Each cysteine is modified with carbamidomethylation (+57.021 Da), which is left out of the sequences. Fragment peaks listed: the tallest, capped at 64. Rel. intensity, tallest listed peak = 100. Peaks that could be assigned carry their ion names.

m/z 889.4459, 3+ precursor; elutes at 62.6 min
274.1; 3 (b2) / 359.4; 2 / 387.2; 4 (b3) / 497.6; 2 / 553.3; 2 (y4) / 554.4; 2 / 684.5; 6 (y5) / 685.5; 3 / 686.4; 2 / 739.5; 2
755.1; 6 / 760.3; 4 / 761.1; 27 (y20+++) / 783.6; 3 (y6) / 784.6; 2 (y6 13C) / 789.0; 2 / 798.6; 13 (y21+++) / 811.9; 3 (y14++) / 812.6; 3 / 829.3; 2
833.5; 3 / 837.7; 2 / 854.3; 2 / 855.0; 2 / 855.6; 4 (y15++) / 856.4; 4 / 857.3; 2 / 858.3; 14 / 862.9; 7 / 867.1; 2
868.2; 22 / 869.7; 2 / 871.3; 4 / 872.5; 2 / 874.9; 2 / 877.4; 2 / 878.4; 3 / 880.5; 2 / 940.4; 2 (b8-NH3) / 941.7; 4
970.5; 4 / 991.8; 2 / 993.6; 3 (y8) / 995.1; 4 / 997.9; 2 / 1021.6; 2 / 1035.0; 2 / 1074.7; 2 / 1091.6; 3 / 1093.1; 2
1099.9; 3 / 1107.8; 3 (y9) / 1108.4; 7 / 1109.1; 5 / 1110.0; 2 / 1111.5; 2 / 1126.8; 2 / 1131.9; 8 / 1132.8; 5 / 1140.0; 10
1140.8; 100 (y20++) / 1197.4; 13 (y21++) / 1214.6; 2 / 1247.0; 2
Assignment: CIIPN(+0.98)ETKSPGVM(+15.99)DNPLVMHQLR (0.55); or CIIPNETKSP(+15.99)GVMDN(+0.98)PLVMHQLR (0.10)

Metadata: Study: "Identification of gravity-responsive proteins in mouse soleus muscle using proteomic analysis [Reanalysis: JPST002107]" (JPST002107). In terms of species, the sample is from Mus musculus. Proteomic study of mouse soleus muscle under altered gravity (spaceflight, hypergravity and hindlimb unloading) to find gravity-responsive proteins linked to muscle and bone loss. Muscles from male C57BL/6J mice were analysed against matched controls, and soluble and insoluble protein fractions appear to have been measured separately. Cleavage enzyme: trypsin. Instrument: LTQ Orbitrap Elite; fragmentation: CID. Fragment masses are of low resolution, good to about 0.5 m/z.